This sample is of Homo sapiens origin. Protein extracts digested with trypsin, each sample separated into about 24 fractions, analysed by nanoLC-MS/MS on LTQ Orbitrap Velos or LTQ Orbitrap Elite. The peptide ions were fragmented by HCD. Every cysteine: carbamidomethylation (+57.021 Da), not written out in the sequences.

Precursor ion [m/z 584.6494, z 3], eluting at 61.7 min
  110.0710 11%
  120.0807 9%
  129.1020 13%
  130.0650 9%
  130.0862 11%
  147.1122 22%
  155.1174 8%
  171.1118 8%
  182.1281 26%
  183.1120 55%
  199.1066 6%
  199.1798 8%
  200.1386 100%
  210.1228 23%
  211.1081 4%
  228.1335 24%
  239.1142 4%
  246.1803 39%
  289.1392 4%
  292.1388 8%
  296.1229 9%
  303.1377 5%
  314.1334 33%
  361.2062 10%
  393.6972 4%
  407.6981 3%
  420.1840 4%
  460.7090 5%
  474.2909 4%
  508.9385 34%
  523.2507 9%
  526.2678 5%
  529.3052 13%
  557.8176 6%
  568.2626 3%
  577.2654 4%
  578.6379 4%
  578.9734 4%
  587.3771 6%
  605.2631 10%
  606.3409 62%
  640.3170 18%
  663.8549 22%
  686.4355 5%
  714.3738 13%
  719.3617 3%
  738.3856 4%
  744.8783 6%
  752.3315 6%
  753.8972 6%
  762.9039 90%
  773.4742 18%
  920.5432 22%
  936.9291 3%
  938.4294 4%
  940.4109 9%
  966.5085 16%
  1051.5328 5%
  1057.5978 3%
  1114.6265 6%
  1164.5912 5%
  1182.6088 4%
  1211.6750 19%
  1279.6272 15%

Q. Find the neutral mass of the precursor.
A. M = (m/z − 1.00728) × 3 = 1750.926 Da.

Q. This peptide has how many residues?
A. It contains 16 residues.

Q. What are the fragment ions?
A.
147.11	y1 +K
246.18	y2 +V
361.21	y3 +D
474.29	y4 +L
587.38	y5 +L
773.47	y7 +SV
920.54	y8 +F
1057.60	y9 +H
529.31	y9 2+
1114.63	y10 +G
557.82	y10 2+
1211.68	y11 +P
606.34	y11 2+
663.85	y12 2+ +D
714.37	y13 2+ +T
762.90	y14 2+ +P
508.94	y14 3+
228.13	b2 +QV
129.10	y1-H2O
130.09	y1-NH3
210.12	b2-H2O
211.11	b2-NH3
523.25	b5-H2O
407.70	b8-H2O 2+
744.88	b14-H2O 2+
200.14	a2
578.64	parent-H2O 3+
578.97	parent-NH3 3+
171.11	internal-PT-CO
199.11	internal-PT
292.14	internal-PGH
296.12	internal-PTD-H2O
314.13	internal-PTD
605.26	internal-PTDPGH
110.07	Imm-H
120.08	Imm-F

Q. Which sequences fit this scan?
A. QVPTDPGHFSVLLDVK (firm, 99%)